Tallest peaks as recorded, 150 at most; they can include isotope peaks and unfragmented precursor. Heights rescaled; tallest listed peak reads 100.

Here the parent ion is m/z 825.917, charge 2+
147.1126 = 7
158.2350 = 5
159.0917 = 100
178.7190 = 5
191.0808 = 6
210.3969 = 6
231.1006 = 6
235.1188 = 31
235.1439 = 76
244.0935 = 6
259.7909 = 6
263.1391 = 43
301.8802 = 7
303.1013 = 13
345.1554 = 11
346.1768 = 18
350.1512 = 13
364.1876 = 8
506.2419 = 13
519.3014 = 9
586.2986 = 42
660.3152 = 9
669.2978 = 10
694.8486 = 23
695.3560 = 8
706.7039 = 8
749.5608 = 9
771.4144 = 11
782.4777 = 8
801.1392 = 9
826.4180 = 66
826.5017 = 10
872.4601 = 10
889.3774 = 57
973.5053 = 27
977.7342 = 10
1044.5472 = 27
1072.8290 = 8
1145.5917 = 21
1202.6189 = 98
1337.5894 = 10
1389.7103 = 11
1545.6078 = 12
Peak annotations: {"586.30": "y5", "771.41": "y7", "872.46": "y8", "973.51": "y9", "1044.55": "y10", "1145.59": "y11", "1202.62": "y12", "694.85": "y13++", "263.14": "b2", "506.24": "b4", "660.32": "b6-H2O", "235.14": "a2", "235.12": "PH internal", "345.16": "WGT internal", "350.15": "YW internal", "159.09": "Imm-W", "695.36": "y13++ iso1"}
Plausible peptides:
1. VYWGTATTGKPHVAY, 99%
Theoretical neutral mass: 1649.8202 Da
Intensity explained: 63%
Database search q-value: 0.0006
Observed mass: 1649.819 Da
Peptide ends: one end was not made by the enzyme

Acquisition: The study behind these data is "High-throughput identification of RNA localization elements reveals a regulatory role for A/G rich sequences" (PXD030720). The sample was taken from Mus musculus. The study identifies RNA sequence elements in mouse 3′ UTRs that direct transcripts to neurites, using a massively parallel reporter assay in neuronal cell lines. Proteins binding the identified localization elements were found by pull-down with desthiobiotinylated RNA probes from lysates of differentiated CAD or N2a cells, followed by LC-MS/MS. The protease here was trypsin. Which instrument? Q Exactive HF. Where isotope peaks gave a fragment's charge, it was converted to its singly charged m/z.